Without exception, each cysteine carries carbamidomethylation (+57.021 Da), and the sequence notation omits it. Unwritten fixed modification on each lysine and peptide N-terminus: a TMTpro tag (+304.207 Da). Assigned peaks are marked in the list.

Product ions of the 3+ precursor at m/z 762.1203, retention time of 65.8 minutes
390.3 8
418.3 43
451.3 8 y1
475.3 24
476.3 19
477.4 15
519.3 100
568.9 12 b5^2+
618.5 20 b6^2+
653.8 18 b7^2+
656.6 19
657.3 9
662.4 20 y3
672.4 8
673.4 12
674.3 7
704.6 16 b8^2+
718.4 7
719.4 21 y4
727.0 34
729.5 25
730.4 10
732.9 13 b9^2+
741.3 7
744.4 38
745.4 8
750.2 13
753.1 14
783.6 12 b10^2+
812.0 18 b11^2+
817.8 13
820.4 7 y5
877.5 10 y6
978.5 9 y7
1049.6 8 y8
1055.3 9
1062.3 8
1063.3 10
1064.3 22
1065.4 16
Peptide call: KVGNEVATGTGPNK 99%
Modified residues: only the fixed ones
Calculated mass: 2283.3368 Da
Error: +1.0 ppm
Share of listed intensity explained: 28%
Cleavages seen: 8 of 13
Source protein: Double-stranded RNA-binding protein Staufen homolog 2 (STAU2, Q9NUL3)
Protein positions: 345-358
Organism: Homo sapiens
Neutral mass: 2283.339 Da
Cleavage: one end was not made by the enzyme
Residues the ladder does not order: K1-E5, P12-N13

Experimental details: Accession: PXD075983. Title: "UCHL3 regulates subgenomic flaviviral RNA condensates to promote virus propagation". The sample is from Homo sapiens. Conditions of this sample: strain: HEK293; material: streptavidin pulldown of cell lysate; extract: biotinylated proteins (BASU proximity labelling, streptavidin enrichment); mixed conditions: ZIKV sfRNA-BoxB or control RNA motif, Zika virus or mock infection. Digestion enzyme: trypsin. Run on Q Exactive HF, fragmented with CID. The fragment scans are low resolution (about ±0.5 m/z).